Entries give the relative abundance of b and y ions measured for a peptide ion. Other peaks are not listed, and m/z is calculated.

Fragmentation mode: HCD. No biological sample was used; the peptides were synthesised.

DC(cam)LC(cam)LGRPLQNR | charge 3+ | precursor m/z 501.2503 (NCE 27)
- m/z=175.119, I=600 (y1)
- m/z=276.065, I=2700 (b2)
- m/z=314.182, I=100 (y5++)
- m/z=389.149, I=400 (b3)
- m/z=392.233, I=100 (y6++)
- m/z=420.744, I=2199 (y7++)
- m/z=438.197, I=100 (b7++)
- m/z=477.286, I=2300 (y8++)
- m/z=549.180, I=100 (b4)
- m/z=557.301, I=8500 (y9++)
- m/z=613.843, I=9999 (y10++)
- m/z=627.357, I=600 (y5)
- m/z=693.858, I=200 (y11++)

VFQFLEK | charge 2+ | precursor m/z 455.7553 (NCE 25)
- m/z=147.113, I=700 (y1)
- m/z=247.144, I=2900 (b2)
- m/z=276.155, I=700 (y2)
- m/z=332.687, I=200 (y5++)
- m/z=375.203, I=500 (b3)
- m/z=389.239, I=800 (y3)
- m/z=406.221, I=1400 (y6++)
- m/z=522.271, I=100 (b4)
- m/z=536.308, I=3000 (y4)
- m/z=635.355, I=100 (b5)
- m/z=664.366, I=9999 (y5)
- m/z=811.435, I=8300 (y6)

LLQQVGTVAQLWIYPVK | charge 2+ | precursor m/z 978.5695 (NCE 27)
- m/z=147.113, I=600 (y1)
- m/z=227.175, I=1100 (b2)
- m/z=343.234, I=4399 (y3)
- m/z=355.234, I=2400 (b3)
- m/z=483.293, I=2300 (b4)
- m/z=506.297, I=4199 (y4)
- m/z=582.361, I=2700 (b5)
- m/z=619.381, I=1100 (y5)
- m/z=639.382, I=300 (b6)
- m/z=740.430, I=400 (b7)
- m/z=801.456, I=300 (y14++)
- m/z=805.461, I=1500 (y6)
- m/z=839.499, I=800 (b8)
- m/z=865.485, I=400 (y15++)
- m/z=910.536, I=300 (b9)
- m/z=918.545, I=1200 (y7)
- m/z=1038.594, I=300 (b10)
- m/z=1046.603, I=1200 (y8)
- m/z=1117.641, I=4699 (y9)
- m/z=1151.678, I=700 (b11)
- m/z=1216.709, I=1700 (y10)
- m/z=1317.757, I=1300 (y11)
- m/z=1374.778, I=9999 (y12)
- m/z=1473.846, I=2900 (y13)
- m/z=1601.905, I=1600 (y14)
- m/z=1613.905, I=200 (b14)

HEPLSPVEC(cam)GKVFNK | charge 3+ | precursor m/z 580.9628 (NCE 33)
- m/z=147.113, I=1974 (y1)
- m/z=261.156, I=1578 (y2)
- m/z=267.109, I=9999 (b2)
- m/z=282.642, I=263 (b5++)
- m/z=331.169, I=658 (b6++)
- m/z=408.224, I=1316 (y3)
- m/z=426.723, I=526 (y7++)
- m/z=445.224, I=526 (b8++)
- m/z=477.246, I=921 (b4)
- m/z=491.245, I=658 (y8++)
- m/z=507.293, I=921 (y4)
- m/z=540.779, I=263 (y9++)
- m/z=564.278, I=4343 (b5)
- m/z=589.305, I=2368 (y10++)
- m/z=632.821, I=2236 (y11++)
- m/z=667.332, I=263 (b12++)
- m/z=689.363, I=526 (y12++)
- m/z=692.409, I=1316 (y6)
- m/z=737.890, I=3027 (y13++)
- m/z=760.399, I=1184 (b7)
- m/z=797.888, I=526 (b14++)
- m/z=802.411, I=263 (y14++)
- m/z=852.440, I=1974 (y7)
- m/z=889.441, I=395 (b8)
- m/z=981.482, I=2106 (y8)
- m/z=1080.551, I=526 (y9)
- m/z=1177.603, I=1842 (y10)
- m/z=1264.635, I=921 (y11)

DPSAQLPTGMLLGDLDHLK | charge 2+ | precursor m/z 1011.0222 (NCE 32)
- m/z=147.113, I=100 (y1)
- m/z=213.087, I=600 (b2)
- m/z=260.197, I=300 (y2)
- m/z=300.119, I=1200 (b3)
- m/z=371.156, I=1400 (b4)
- m/z=397.256, I=1000 (y3)
- m/z=499.215, I=7099 (b5)
- m/z=512.283, I=500 (y4)
- m/z=612.299, I=8300 (b6)
- m/z=625.367, I=1300 (y5)
- m/z=705.376, I=1300 (y13++)
- m/z=740.394, I=400 (y6)
- m/z=761.919, I=700 (y14++)
- m/z=797.415, I=1700 (y7)
- m/z=861.466, I=200 (y16++)
- m/z=867.421, I=200 (b9)
- m/z=910.499, I=1200 (y8)
- m/z=953.509, I=1100 (y18++)
- m/z=998.461, I=300 (b10)
- m/z=1023.583, I=800 (y9)
- m/z=1111.545, I=100 (b11)
- m/z=1154.624, I=400 (y10)
- m/z=1211.645, I=900 (y11)
- m/z=1224.629, I=100 (b12)
- m/z=1281.651, I=200 (b13)
- m/z=1312.693, I=500 (y12)
- m/z=1409.746, I=9999 (y13)
- m/z=1522.830, I=1200 (y14)
- m/z=1650.888, I=200 (y15)

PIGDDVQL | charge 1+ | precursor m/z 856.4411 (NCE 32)
- m/z=211.144, I=2300 (b2)
- m/z=260.160, I=1600 (y2)
- m/z=268.166, I=1400 (b3)
- m/z=359.229, I=200 (y3)
- m/z=383.193, I=6000 (b4)
- m/z=498.219, I=9999 (b5)
- m/z=597.288, I=3401 (b6)
- m/z=725.346, I=2199 (b7)
- m/z=759.388, I=300 (y7)

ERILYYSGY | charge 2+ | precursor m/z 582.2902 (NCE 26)
- m/z=182.081, I=9999 (y1)
- m/z=239.103, I=9501 (y2)
- m/z=286.151, I=500 (b2)
- m/z=326.135, I=4699 (y3)
- m/z=399.235, I=400 (b3)
- m/z=419.727, I=300 (b6++)
- m/z=463.243, I=400 (b7++)
- m/z=489.198, I=1700 (y4)
- m/z=491.753, I=200 (b8++)
- m/z=512.319, I=3501 (b4)
- m/z=652.261, I=900 (y5)
- m/z=675.382, I=6899 (b5)
- m/z=838.446, I=9901 (b6)
- m/z=878.429, I=100 (y7)
- m/z=925.478, I=9799 (b7)
- m/z=982.499, I=9301 (b8)

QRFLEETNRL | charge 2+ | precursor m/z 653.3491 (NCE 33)
- m/z=132.102, I=714 (y1)
- m/z=285.167, I=3215 (b2)
- m/z=503.294, I=2322 (y4)
- m/z=545.319, I=1250 (b4)
- m/z=587.802, I=9999 (b9++)
- m/z=632.336, I=4465 (y5)
- m/z=674.362, I=3393 (b5)
- m/z=761.379, I=5537 (y6)
- m/z=803.405, I=4106 (b6)
- m/z=874.463, I=3750 (y7)
- m/z=904.452, I=1964 (b7)
- m/z=1018.495, I=1608 (b8)
- m/z=1021.531, I=8036 (y8)

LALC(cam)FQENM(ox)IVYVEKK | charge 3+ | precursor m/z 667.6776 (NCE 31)
- m/z=147.113, I=2900 (y1)
- m/z=185.128, I=9999 (b2)
- m/z=275.208, I=2900 (y2)
- m/z=298.213, I=1700 (b3)
- m/z=404.250, I=2500 (y3)
- m/z=458.243, I=1600 (b4)
- m/z=503.319, I=3000 (y4)
- m/z=570.310, I=600 (y9++)
- m/z=605.312, I=600 (b5)
- m/z=634.831, I=1600 (y10++)
- m/z=666.382, I=7997 (y5)
- m/z=698.861, I=2600 (y11++)
- m/z=733.370, I=800 (b6)
- m/z=765.451, I=7699 (y6)
- m/z=772.395, I=7001 (y12++)
- m/z=852.410, I=9701 (y13++)
- m/z=878.535, I=2500 (y7)
- m/z=908.952, I=8998 (y14++)
- m/z=944.471, I=4299 (y15++)
- m/z=1025.570, I=800 (y8)
- m/z=1123.491, I=800 (b9)
- m/z=1139.613, I=900 (y9)
- m/z=1268.656, I=2099 (y10)

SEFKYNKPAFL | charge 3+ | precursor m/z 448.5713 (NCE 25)
- m/z=132.102, I=1999 (y1)
- m/z=217.082, I=3200 (b2)
- m/z=279.170, I=700 (y2)
- m/z=364.150, I=200 (b3)
- m/z=447.260, I=800 (y4)
- m/z=490.782, I=1400 (y8++)
- m/z=533.272, I=200 (b9++)
- m/z=564.316, I=9999 (y9++)
- m/z=575.355, I=400 (y5)
- m/z=606.806, I=600 (b10++)
- m/z=628.837, I=1600 (y10++)
- m/z=655.309, I=200 (b5)
- m/z=689.398, I=700 (y6)
- m/z=769.352, I=200 (b6)
- m/z=852.461, I=2500 (y7)

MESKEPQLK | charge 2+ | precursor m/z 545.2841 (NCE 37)
- m/z=147.113, I=3701 (y1)
- m/z=260.197, I=2099 (y2)
- m/z=261.090, I=2800 (b2)
- m/z=348.122, I=500 (b3)
- m/z=371.727, I=600 (y6++)
- m/z=388.255, I=400 (y3)
- m/z=415.243, I=1100 (y7++)
- m/z=476.217, I=500 (b4)
- m/z=479.764, I=400 (y8++)
- m/z=485.308, I=9999 (y4)
- m/z=605.260, I=1300 (b5)
- m/z=614.351, I=1999 (y5)
- m/z=742.446, I=900 (y6)
- m/z=829.478, I=4299 (y7)
- m/z=958.520, I=1500 (y8)

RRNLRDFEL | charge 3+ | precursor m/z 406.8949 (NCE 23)
- m/z=132.102, I=2273 (y1)
- m/z=214.130, I=454 (b3++)
- m/z=406.236, I=9999 (b6++)
- m/z=408.213, I=1363 (y3)
- m/z=544.291, I=1363 (b8++)

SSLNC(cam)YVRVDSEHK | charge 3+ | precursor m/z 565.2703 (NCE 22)
- m/z=147.113, I=300 (y1)
- m/z=175.071, I=3000 (b2)
- m/z=284.172, I=600 (y2)
- m/z=288.155, I=500 (b3)
- m/z=402.198, I=500 (b4)
- m/z=435.725, I=1100 (y7++)
- m/z=485.259, I=500 (y8++)
- m/z=490.735, I=300 (b8++)
- m/z=500.246, I=400 (y4)
- m/z=540.269, I=100 (b9++)
- m/z=562.229, I=200 (b5)
- m/z=566.791, I=1200 (y9++)
- m/z=597.782, I=200 (b10++)
- m/z=615.273, I=200 (y5)
- m/z=646.806, I=2900 (y10++)
- m/z=703.828, I=9999 (y11++)
- m/z=714.342, I=200 (y6)
- m/z=760.370, I=8700 (y12++)
- m/z=774.349, I=200 (b13++)
- m/z=803.886, I=1000 (y13++)